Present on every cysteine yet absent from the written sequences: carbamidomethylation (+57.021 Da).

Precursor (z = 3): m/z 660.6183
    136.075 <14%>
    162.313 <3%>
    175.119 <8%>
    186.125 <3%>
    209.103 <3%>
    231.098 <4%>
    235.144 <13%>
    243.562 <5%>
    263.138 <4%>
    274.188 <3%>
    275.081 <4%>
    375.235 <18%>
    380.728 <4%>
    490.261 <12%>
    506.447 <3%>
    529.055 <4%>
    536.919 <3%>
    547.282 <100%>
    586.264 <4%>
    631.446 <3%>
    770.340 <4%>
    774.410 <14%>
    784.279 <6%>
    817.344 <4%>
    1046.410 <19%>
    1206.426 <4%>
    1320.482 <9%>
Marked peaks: 175.12 [y1 +R] | 274.19 [y2 +V] | 375.24 [y3 +T] | 490.26 [y4 +D] | 547.28 [y5 +G] | 774.41 [y7 +NI] | 263.14 [b2 +YV] | 586.26 [b5 +AHD] | 1046.41 [b9] | 1206.43 [b10 +C] | 1320.48 [b11 +N] | 235.14 [a2] | 209.10 [AH internal] | 231.10 [ET internal] | 275.08 [CN internal] | 136.08 [Y immonium]
Possible peptides:
1) YVAHDETN(deam)DCNIGDTVR: fair

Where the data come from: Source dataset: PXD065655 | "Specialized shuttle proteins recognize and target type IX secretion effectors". Sample: Flavobacterium johnsoniae. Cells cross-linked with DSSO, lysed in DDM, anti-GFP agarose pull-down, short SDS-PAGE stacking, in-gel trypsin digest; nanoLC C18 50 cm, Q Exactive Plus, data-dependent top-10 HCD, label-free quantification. The protease here was trypsin. Mass spectrometer used: Q Exactive Plus. Peaks come from MaxQuant's processed lists, in which most multiply charged fragments are given as 1+.